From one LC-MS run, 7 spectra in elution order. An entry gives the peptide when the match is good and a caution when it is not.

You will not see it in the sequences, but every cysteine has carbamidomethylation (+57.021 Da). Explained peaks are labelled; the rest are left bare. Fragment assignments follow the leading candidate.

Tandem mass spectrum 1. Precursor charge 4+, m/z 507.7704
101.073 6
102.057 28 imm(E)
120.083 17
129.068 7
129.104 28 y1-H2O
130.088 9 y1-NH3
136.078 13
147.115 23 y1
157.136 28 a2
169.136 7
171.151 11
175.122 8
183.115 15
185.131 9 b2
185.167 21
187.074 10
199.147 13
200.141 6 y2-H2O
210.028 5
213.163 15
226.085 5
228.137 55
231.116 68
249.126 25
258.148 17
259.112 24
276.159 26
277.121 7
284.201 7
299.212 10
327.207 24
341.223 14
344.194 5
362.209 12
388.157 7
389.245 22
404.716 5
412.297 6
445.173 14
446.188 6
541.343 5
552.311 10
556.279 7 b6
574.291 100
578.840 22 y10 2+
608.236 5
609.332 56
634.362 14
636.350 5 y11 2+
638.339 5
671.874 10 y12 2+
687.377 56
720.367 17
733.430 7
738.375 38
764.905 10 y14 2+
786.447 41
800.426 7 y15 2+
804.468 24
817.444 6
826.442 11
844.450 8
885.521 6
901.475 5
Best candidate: AIENAGEADPEKVKDELAK with an M+1 precursor
Confidence: probable
Order taken from the database: A1-I2, E3-N4, P10-A18

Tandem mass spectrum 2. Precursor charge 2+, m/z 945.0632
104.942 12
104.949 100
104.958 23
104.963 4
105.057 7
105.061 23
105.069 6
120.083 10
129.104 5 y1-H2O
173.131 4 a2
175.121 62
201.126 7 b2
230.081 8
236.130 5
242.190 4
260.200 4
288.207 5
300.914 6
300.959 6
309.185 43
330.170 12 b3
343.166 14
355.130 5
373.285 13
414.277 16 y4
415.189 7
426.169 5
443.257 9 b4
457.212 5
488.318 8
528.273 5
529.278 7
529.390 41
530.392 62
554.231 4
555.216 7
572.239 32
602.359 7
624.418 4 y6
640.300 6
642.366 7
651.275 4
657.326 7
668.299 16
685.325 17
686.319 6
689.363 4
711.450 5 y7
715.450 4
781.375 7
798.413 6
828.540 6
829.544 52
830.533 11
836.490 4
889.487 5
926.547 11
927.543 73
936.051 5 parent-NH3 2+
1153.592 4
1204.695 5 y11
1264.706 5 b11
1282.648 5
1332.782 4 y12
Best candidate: TVEILKQDLHSPLPVAK with an M+1 precursor
Confidence: likely

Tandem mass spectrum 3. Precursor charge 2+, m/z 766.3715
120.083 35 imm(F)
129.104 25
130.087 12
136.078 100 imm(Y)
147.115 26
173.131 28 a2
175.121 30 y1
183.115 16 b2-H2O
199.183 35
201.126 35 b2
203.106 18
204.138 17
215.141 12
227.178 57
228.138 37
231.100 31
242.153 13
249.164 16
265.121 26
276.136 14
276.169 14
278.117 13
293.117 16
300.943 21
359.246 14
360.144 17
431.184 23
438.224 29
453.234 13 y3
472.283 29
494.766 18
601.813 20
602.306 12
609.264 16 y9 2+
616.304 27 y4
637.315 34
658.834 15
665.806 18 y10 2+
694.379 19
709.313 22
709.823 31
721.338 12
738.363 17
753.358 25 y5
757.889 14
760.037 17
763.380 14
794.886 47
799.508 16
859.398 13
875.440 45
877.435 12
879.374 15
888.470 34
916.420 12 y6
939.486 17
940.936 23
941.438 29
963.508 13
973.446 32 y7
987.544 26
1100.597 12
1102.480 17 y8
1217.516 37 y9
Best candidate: ISIDEGYHYMFR with an M+1 precursor
Confidence: confident
Order taken from the database: I1-S2, M10-F11

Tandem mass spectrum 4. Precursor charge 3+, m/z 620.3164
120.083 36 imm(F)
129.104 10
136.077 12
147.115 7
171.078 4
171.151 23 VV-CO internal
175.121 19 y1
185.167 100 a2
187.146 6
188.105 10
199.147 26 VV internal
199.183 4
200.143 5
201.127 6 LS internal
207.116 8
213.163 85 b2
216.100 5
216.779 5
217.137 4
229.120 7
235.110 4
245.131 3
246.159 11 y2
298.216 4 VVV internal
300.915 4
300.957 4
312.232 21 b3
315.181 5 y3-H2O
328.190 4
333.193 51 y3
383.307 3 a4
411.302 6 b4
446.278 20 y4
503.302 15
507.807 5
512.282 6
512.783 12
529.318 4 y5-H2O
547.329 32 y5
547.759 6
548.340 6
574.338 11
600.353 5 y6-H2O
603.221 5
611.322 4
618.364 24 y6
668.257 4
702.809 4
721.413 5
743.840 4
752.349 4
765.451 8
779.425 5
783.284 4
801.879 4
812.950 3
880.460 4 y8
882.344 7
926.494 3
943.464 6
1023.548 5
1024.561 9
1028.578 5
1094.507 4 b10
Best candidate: VLVVVESDNDFATLSAR + an aluminium ion in place of three protons (+23.958 Da) (site open)
Confidence: probable

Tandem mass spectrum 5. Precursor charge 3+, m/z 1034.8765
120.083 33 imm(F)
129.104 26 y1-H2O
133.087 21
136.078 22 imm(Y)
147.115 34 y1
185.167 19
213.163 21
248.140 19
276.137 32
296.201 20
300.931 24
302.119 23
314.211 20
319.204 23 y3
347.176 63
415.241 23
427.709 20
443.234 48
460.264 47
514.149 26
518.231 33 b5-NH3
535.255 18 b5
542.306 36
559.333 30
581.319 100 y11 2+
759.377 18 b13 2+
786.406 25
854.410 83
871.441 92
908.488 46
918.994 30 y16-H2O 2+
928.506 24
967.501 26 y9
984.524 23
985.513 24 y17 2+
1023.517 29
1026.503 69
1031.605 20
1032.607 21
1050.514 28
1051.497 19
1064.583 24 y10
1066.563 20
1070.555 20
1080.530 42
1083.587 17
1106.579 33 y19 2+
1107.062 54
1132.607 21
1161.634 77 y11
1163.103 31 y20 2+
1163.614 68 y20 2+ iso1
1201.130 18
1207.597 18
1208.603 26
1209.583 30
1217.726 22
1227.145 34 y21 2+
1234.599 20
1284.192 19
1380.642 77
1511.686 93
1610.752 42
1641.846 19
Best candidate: IGSYNLQILEDDRQFFPPYDASLVATK with an M+2 precursor
Confidence: probable
Order taken from the database: I1-N5, L9-E10, D11-R13, Q14-F16, Y19-V24, A25-T26

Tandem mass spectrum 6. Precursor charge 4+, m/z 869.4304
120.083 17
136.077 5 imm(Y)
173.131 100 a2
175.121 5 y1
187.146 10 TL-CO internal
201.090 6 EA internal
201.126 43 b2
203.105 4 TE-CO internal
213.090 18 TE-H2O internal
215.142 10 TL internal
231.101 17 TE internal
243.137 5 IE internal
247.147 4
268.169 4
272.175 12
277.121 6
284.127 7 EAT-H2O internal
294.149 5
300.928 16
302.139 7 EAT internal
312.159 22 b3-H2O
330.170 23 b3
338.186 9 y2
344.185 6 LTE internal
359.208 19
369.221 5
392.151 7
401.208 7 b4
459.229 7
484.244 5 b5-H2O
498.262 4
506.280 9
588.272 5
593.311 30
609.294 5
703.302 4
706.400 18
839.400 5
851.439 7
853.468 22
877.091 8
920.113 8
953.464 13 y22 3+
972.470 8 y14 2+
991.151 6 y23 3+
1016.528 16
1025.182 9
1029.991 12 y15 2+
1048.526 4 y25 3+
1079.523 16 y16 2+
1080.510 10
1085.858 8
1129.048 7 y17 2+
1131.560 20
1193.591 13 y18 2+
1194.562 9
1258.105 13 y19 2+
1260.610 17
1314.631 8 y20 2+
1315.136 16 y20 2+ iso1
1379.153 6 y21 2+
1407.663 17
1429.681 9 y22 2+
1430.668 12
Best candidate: SIEATLTELEEVVDWEKEVQQYEKEEYR with an M+2 precursor
Confidence: confident
Order taken from the database: S1-I2, W15-E26

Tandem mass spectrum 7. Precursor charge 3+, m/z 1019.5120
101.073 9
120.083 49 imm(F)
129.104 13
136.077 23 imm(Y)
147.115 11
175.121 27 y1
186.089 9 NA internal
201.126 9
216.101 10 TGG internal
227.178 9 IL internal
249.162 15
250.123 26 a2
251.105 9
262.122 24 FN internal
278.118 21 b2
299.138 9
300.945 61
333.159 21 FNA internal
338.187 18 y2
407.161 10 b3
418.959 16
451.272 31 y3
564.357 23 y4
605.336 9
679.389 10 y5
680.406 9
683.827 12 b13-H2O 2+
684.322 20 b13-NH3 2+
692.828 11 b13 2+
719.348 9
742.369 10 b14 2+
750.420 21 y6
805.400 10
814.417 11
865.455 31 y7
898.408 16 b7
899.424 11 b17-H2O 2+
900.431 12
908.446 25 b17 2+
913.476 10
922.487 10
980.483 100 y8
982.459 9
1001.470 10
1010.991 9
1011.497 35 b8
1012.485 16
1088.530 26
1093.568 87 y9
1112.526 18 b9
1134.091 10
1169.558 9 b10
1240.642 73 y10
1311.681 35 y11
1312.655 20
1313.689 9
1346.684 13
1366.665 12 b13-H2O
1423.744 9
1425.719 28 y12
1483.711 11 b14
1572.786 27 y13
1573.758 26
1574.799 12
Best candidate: NYEKDTFITGGTGVFNAFIDDADILYR with an M+1 precursor
Confidence: confident
Order taken from the database: N1-Y2, K4-F7, G11-G13

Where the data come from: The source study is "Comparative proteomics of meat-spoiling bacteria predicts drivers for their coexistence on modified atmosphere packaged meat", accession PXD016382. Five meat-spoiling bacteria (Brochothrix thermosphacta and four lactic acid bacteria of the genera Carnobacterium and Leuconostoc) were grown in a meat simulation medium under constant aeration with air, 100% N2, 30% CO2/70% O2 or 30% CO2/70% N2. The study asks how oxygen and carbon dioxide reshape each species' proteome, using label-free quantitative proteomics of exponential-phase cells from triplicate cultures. Recorded for this sample: material: bacterial cells; medium: meat simulation medium; time: exponential growth phase. The protease here was trypsin. The instrument in this experiment was Q Exactive HF-X; ions were fragmented by HCD.